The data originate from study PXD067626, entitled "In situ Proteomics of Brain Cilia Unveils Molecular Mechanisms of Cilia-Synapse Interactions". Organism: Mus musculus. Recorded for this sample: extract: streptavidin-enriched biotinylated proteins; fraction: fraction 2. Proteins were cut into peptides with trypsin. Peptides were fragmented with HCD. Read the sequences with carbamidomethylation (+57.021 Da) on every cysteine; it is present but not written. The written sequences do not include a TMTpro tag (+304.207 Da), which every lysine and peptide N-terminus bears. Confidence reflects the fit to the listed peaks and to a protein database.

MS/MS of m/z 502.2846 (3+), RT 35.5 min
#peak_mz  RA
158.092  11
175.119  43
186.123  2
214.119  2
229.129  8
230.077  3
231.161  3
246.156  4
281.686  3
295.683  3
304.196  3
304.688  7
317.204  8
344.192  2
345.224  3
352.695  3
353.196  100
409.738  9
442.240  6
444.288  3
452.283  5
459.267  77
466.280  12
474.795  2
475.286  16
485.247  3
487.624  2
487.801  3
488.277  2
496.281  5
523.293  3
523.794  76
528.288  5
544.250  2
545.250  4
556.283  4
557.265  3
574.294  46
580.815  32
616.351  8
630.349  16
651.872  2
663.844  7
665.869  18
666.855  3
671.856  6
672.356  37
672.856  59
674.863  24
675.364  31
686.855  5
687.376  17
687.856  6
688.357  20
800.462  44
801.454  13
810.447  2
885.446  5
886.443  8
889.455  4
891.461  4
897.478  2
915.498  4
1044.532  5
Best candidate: STPDLLRDQR
Chance of being right: 0.80
Lower-ranked matches: none of these (confidence 0.20)
Peaks accounted for:
| m/z | ion |
|---|---|
| 158.092 | y1-NH3+ |
| 175.119 | y1+ |
| 344.192 | y5++ |
| 475.286 | b2-H2O+ |
| 496.281 | prec-H2O+++ |
| 556.283 | y4-H2O+ |
| 557.265 | y4-NH3+ |
| 574.294 | y4+ |
| 665.869 | b9++ |
| 687.376 | y5+ |
| 800.462 | y6+ |
| 897.478 | y7-H2O+ |
| 915.498 | y7+ |